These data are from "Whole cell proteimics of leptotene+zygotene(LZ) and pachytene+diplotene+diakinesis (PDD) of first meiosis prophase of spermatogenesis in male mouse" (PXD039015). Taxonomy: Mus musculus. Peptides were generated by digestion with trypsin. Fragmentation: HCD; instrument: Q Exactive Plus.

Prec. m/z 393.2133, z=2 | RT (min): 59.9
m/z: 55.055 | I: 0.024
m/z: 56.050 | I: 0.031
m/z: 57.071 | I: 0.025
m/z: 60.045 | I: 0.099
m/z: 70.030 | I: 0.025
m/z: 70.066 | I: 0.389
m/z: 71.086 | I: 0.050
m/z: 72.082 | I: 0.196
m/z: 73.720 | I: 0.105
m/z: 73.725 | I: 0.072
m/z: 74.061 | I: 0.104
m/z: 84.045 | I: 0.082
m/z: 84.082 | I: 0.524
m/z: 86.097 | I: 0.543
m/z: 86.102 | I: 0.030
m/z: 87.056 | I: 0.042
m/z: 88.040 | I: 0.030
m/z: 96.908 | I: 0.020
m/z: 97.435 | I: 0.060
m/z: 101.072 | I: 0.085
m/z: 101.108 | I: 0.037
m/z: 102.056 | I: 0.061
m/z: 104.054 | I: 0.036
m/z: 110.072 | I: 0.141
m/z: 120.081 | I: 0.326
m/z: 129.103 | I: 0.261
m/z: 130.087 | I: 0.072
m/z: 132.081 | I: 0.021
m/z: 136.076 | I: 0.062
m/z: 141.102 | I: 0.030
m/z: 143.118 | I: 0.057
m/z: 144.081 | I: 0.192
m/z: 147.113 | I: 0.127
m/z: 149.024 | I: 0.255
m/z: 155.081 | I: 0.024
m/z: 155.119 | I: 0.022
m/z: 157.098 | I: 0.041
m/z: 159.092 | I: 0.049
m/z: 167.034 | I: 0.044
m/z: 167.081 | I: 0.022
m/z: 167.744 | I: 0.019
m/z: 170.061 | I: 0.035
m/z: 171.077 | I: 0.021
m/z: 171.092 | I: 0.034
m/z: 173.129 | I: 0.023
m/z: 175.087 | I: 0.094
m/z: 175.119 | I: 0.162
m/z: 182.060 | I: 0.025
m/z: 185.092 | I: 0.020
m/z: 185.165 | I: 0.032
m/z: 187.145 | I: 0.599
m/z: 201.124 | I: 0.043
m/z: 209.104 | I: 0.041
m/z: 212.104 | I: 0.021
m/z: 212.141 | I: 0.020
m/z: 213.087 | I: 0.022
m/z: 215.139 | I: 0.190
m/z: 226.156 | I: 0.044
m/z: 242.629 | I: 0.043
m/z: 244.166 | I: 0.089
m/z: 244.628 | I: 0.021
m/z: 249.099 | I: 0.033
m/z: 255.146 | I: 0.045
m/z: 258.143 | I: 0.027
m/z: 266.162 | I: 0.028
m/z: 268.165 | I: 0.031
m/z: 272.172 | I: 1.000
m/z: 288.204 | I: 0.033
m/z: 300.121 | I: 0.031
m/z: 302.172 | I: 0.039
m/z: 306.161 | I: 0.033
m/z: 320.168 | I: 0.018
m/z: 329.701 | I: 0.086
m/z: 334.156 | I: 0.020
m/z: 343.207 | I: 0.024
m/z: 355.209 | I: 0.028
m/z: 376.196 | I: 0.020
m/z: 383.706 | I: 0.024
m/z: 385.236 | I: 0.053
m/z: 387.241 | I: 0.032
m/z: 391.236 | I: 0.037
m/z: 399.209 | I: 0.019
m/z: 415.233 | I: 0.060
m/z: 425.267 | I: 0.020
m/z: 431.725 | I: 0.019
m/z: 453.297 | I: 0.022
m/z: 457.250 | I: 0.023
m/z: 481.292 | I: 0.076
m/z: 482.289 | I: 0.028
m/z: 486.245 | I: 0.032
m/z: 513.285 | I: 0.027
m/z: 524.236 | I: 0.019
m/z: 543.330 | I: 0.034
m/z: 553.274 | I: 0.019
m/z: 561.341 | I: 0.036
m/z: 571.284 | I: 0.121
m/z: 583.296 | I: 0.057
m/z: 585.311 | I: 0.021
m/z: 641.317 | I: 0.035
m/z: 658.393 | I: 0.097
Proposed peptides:
  TLSPDPR (moderate, 75%)
  none of these (very low, 25%)
Precursor neutral mass: 784.412 Da
What each peak is:
* 60.05 = immonium S
* 70.07 = immonium P
* 74.06 = a1
* 86.10 = immonium L/I
* 88.04 = immonium D
* 175.12 = y1
* 187.15 = a2
* 215.14 = b2
* 242.63 = y4^2
* 255.15 = y2-NH3
* 272.17 = y2
* 300.12 = int SPD
* 302.17 = b3
* 553.27 = y5-H2O
* 571.28 = y5
Probably mixed in: KPGIFPK (2+), giving y1 147.11, b2 226.16, y2 244.17, y3 391.24, b5 543.33, y5 561.34, y6 658.39